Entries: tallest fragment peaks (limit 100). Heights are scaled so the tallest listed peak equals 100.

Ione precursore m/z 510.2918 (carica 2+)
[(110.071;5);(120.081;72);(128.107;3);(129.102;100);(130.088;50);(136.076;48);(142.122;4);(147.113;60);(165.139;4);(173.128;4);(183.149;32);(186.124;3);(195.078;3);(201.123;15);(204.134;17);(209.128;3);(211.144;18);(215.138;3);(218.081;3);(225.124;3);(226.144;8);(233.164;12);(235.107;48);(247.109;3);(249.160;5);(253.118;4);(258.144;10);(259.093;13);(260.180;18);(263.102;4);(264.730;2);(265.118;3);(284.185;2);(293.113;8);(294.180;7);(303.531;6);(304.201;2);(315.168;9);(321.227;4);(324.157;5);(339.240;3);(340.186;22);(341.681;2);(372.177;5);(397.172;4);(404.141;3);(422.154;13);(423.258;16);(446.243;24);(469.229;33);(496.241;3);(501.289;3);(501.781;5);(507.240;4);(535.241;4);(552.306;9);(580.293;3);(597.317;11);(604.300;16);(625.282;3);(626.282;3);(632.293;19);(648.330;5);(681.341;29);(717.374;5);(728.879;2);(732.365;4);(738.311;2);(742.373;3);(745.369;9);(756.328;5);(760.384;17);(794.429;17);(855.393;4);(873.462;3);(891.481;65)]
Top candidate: KPIEEYLK [very strong, 99%]
Mods: none
Intensity explained: 58%
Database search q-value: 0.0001
Taxon: Pyrococcus furiosus
Residues the ladder does not order: none
Peak identities: y1-H2O+ at 129.102, y1-NH3+ at 130.088, imm Y at 136.076, y1+ at 147.113, b2-NH3+ at 209.128, b3-H2O+ at 321.227, b3+ at 339.240, int PIE at 340.186, int IEE at 372.177, int EEY-H2O at 404.141, int EEY at 422.154, y3+ at 423.258, y7++ at 446.243, int PIEE at 469.229, p-H2O++ at 501.289, p-NH3++ at 501.781, int IEEY at 535.241, y4+ at 552.306, b5-NH3+ at 580.293, b5+ at 597.317, int PIEEY at 632.293, y5+ at 681.341, b6-H2O+ at 742.373, int PIEEYL at 745.369, b6+ at 760.384, y6+ at 794.429, b7+ at 873.462, y7+ at 891.481

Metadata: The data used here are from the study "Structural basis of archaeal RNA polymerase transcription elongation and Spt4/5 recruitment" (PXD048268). Organism(s): Pyrococcus furiosus. Recorded for this sample: material: His-tag affinity eluate from cell lysate; genotype: His-tagged rpoD (RNA polymerase subunit D); treatment: pulldown bait: His-tagged RNA polymerase; time: 12 hours growth; medium: half-strength SME with yeast extract, peptone, pyruvate; setting: 95 °C, anaerobic. Enzyme used for proteolysis: trypsin. Spectra from Q Exactive HF.